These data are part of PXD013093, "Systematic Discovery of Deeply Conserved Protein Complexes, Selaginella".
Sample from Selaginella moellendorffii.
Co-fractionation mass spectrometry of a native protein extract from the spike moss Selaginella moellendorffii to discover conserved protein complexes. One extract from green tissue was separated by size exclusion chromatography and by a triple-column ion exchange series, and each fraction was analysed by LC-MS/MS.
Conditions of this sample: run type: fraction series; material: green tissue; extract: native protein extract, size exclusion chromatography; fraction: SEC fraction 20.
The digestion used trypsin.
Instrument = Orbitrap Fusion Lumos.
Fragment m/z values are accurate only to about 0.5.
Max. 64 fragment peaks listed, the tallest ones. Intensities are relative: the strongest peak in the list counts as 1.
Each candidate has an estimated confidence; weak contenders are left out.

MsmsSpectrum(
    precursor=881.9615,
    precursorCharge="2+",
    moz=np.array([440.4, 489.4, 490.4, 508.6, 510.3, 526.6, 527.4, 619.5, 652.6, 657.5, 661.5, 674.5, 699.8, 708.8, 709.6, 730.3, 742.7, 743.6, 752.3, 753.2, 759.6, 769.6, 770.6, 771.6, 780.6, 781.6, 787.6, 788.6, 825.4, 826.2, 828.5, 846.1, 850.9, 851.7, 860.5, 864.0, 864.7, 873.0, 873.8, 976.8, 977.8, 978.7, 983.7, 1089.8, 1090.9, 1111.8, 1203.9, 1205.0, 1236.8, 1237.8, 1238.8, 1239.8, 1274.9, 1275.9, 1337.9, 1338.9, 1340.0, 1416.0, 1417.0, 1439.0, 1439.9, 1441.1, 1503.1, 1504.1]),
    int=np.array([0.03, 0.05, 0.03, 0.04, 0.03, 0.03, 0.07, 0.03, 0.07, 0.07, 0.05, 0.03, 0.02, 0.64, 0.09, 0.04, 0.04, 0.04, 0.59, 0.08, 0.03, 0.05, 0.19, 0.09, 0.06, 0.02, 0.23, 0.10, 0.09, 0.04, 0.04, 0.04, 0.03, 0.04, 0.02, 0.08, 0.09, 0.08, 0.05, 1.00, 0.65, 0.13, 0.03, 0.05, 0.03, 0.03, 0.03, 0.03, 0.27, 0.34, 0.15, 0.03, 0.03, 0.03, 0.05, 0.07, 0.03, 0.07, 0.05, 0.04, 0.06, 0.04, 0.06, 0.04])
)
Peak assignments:
- y8^2, 440.4
- y5, 489.4
- y6, 652.6
- b6-NH3, 657.5
- b6, 674.5
- y13^2, 708.8
- y14^2, 752.3
- a7, 759.6
- b7-H2O, 769.6
- b7-NH3, 770.6
- b7-NH3 isotope, 771.6
- y7, 780.6
- y7 isotope, 781.6
- b7, 787.6
- b7 isotope, 788.6
- y9, 976.8
- y9 isotope, 977.8
- b9, 983.7
- y10, 1089.8
- y10 isotope, 1090.9
- b10, 1111.8
- y11, 1203.9
- y11 isotope, 1205.0
- b11, 1274.9
- y13, 1416.0
- y13 isotope, 1417.0
- y14, 1503.1
- y14 isotope, 1504.1
Best candidate: FISPDNIPVQYGGLSR
Reliability: confident, 99%
Mods: none; Molecular formula: C80H123N21O24; Theoretical neutral mass: 1761.9050 Da; Bonds covered: 9 of 15; Observed mass: 1761.908 Da; Stretches of unproven order: F1-I2, P4-D5, G12-R16